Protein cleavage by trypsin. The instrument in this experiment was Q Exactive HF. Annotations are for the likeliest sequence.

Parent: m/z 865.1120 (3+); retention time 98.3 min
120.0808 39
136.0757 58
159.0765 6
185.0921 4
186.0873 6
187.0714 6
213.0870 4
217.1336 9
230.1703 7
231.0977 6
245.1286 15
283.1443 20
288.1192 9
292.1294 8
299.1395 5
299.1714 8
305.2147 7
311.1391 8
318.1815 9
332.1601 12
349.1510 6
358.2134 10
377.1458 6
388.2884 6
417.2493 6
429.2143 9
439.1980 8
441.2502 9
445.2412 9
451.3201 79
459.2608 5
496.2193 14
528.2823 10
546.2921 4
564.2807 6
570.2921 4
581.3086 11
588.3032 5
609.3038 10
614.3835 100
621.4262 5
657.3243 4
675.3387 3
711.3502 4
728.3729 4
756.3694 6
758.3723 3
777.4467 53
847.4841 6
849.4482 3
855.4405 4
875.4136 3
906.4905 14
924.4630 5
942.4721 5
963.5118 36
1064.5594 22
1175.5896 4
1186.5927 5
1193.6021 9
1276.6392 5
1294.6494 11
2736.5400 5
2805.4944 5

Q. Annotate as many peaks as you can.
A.
  451.32 y1
  614.38 y2
  777.45 y3
  906.49 y4
  963.51 y5
  1064.56 y6
  1193.60 y7
  1294.65 y8
  311.14 b2
  439.20 b3
  496.22 b4
  609.30 b5
  756.37 b6
  855.44 b7
  942.47 b8
  1186.59 b10
  1175.59 y7-H2O
  588.30 y7-H2O^2
  1276.64 y8-H2O
  924.46 b8-H2O
  283.14 a2
  581.31 a5
  728.37 a6
  159.08 int. TG
  185.09 int. SP
  186.09 int. QG
  187.07 int. GE
  213.09 int. TE-H2O
  217.13 int. PF-CO
  231.10 int. TE
  245.13 int. PF
  288.12 int. ETG
  292.13 int. YQ
  299.17 int. QGI
  318.18 int. GIF
  332.16 int. SPF
  349.15 int. YQG
  358.21 int. PFL
  417.25 int. GIFV
  445.24 int. SPFL
  459.26 int. PFLT
  120.08 immonium F
  136.08 immonium Y
  305.21 whole tag

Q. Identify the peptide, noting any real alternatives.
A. FYQGIFVSPFLTETGEYYK(tmtpro) (99%)

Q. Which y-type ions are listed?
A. y1, y2, y3, y4, y5, y6, y7 and y8.